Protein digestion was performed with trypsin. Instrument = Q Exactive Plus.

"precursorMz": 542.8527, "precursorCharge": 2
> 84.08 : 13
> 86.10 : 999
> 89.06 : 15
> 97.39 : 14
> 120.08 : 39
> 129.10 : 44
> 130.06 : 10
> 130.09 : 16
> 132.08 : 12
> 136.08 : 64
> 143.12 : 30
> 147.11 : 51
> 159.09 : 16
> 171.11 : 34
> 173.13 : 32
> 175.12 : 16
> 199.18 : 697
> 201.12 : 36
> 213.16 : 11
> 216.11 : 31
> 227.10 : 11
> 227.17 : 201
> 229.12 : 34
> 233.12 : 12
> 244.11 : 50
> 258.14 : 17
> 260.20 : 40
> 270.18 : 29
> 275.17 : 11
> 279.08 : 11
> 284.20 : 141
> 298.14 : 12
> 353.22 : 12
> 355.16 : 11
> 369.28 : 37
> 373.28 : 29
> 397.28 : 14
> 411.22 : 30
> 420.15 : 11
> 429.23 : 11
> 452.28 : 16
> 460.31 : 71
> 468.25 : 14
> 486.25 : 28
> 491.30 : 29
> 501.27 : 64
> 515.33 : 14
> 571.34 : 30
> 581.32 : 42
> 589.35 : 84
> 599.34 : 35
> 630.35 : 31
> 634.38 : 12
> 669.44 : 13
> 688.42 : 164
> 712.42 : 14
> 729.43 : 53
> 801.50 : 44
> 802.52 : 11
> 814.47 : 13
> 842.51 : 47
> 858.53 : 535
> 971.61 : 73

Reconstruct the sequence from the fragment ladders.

The precursor is at m/z 542.8527, its charge is 2+, and its neutral mass is 1083.691 Da.

y ladder, starting at 19.018 for water plus a proton, read from the C-terminus:
y1 147.11: +128.09 = K
y2 260.20: +113.09 = L/I
y3 373.28: +113.08 = L/I
y4 460.31: +87.03 = S
y5 589.35: +129.04 = E
y6 688.42: +99.07 = V
y7 801.50: +113.08 = L/I
y8 858.53: +57.03 = G
y9 971.61: +113.08 = L/I
MH+ minus the last y ion: 113.09 = L/I

Starting from a proton (1.007), the b series reads from the N-terminus:
b2 227.17: +226.16 = maybe L/I + L/I
b3 284.20: +57.03 = G
b4 397.28: +113.08 = L/I
b(n) 712.42: +315.14 = perhaps E + W (order unknown)
Taking water and the last b ion from MH+ leaves 354.27 = a stretch that the mass alone does not identify

The matched peptide is LLGLVESIIK, calculated mass 1083.690 Da. Note that the steps do not separate L from I.

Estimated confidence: 0.99
Fragment matches:
- 84.08: Imm-K-NH3
- 86.10: Imm-L/I
- 129.10: y1-H2O
- 130.09: y1-NH3
- 143.12: int(LG-CO)
- 147.11: y1
- 171.11: int(LG)
- 173.13: int(SI-CO)
- 199.18: a2
- 201.12: int(SI)
- 213.16: int(LV)
- 227.17: b2
- 229.12: int(VE)
- 260.20: y2
- 270.18: int(GLV)
- 284.20: b3
- 369.28: a4
- 373.28: y3
- 397.28: b4
- 460.31: y4
- 571.34: y5-H2O
- 589.35: y5
- 688.42: y6
- 712.42: b7
- 801.50: y7
- 858.53: y8
- 971.61: y9